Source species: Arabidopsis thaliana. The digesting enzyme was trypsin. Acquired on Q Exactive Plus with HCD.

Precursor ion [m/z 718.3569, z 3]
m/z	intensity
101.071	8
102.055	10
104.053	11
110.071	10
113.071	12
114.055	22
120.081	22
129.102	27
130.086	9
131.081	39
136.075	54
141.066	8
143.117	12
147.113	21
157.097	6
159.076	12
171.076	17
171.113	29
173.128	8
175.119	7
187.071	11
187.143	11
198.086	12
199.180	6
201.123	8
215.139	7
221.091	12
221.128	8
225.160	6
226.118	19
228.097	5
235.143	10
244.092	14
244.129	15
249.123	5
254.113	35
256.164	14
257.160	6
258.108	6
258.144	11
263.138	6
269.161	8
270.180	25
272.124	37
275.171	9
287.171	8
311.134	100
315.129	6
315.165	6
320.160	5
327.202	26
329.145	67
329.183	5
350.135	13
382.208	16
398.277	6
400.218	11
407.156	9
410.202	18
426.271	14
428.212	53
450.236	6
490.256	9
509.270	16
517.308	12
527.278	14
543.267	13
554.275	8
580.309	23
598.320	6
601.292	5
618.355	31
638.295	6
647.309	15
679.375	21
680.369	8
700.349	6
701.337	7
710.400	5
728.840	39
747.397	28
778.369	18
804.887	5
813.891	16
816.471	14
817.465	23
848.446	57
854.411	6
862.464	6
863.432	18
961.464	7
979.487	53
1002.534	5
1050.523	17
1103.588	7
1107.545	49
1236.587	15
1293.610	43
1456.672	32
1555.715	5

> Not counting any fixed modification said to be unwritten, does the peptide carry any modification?
Yes. What should be reported: acetylation on the N-terminus and a diglycine remnant of ubiquitin on K18.

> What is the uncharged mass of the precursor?
First m/z − 1.00728, then × 3: 2152.049 Da.

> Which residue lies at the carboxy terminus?
Lysine, K.

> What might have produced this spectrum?
[Acetyl]-AGTGVVAVYGEGAMTETK[GG]QK (prob. 99%)

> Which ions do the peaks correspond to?
m/z 101.071: immonium Q
m/z 102.055: immonium E
m/z 104.053: immonium M
m/z 114.055: b1
m/z 129.102: y1-H2O
m/z 130.086: y1-NH3
m/z 131.081: int GT-CO
m/z 136.075: immonium Y
m/z 141.066: int GT-H2O
m/z 143.117: int VA-CO
m/z 147.113: y1
m/z 157.097: int GV
m/z 159.076: int GT
m/z 171.076: b2
m/z 171.113: int VA
m/z 187.071: int GE
m/z 221.091: int YG
m/z 235.143: int VY-CO
m/z 244.092: int GEG
m/z 244.129: a3
m/z 254.113: b3-H2O
m/z 256.164: int GVV
m/z 257.160: y2-H2O
m/z 258.108: int EGA
m/z 258.144: y2-NH3
m/z 263.138: int VY
m/z 270.180: int VVA
m/z 272.124: b3
m/z 275.171: y2
m/z 311.134: b4-H2O
m/z 315.129: int GEGA
m/z 315.165: int GTGV
m/z 320.160: int VYG
m/z 327.202: int GVVA
m/z 329.145: b4
m/z 350.135: int YGE
m/z 400.218: a5
m/z 407.156: int YGEG
m/z 410.202: b5-H2O
m/z 428.212: b5
m/z 509.270: b6-H2O
m/z 517.308: y3
m/z 527.278: b6
m/z 554.275: y9²⁺
m/z 580.309: b7-H2O
m/z 598.320: b7
m/z 601.292: int ETK[GG]Q
m/z 618.355: y4
m/z 647.309: y11²⁺
m/z 679.375: b8-H2O
m/z 728.840: y12²⁺
m/z 747.397: y5
m/z 778.369: y13²⁺
m/z 804.887: y14-H2O²⁺
m/z 813.891: y14²⁺
m/z 848.446: y6
m/z 863.432: y15²⁺
m/z 979.487: y7
m/z 1050.523: y8
m/z 1107.545: y9
m/z 1236.587: y10
m/z 1293.610: y11
m/z 1456.672: y12